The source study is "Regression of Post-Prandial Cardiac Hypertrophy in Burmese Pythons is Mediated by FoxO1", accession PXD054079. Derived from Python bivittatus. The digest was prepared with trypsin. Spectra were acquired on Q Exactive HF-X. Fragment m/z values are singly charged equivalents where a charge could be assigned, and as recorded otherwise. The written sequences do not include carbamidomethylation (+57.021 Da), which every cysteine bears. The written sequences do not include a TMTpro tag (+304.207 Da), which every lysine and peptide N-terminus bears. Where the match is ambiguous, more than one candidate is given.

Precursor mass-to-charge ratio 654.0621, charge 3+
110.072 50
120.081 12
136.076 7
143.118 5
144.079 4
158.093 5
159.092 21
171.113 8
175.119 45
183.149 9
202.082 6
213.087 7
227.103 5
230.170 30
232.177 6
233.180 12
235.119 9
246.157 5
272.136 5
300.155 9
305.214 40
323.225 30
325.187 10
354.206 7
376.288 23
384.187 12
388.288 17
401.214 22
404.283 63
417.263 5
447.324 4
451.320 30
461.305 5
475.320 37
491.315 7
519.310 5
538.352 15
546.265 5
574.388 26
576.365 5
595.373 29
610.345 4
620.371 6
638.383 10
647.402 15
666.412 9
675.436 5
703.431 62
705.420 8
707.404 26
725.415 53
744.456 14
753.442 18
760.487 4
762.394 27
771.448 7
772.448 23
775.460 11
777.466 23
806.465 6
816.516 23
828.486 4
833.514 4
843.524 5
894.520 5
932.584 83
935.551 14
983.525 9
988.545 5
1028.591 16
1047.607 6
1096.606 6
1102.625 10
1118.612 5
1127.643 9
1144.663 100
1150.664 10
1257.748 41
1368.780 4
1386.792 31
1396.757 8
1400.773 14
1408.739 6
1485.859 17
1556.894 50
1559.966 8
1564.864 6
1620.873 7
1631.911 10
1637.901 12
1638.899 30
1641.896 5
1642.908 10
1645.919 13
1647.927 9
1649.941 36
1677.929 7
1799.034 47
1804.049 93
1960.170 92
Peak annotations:
- y1-NH3+, 158.093
- y1+, 175.119
- int. AVE, 300.155
- cleaved tag, 305.214
- a1+, 376.288
- y3-NH3+, 384.187
- y3+, 401.214
- b1+, 404.283
- y4++, 417.263
- a2+, 447.324
- b2+, 475.320
- b3+, 574.388
- y8-H2O++, 620.371
- int. DVK, 647.402
- a4+, 675.436
- b4+, 703.431
- int. PDVK, 744.456
- b5+, 816.516
- y4+, 833.514
- y5+, 932.584
- b7+, 1028.591
- y6+, 1047.607
- y7+, 1144.663
- y8+, 1257.748
- y9-H2O+, 1368.780
- y9+, 1386.792
- y10+, 1485.859
- y11+, 1556.894
- b9+, 1559.966
- prec+, 1960.170
Possible identities:
- VAVELPDVKPER [99%]
Modified residues: only the fixed ones | Elemental formula: C76[13C]14H152N18[15N]4O25 | Mass error: -0.3 ppm | Matched intensity: 47% | Cleavages seen: 10 of 11 | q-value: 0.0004 | Taxon: Python bivittatus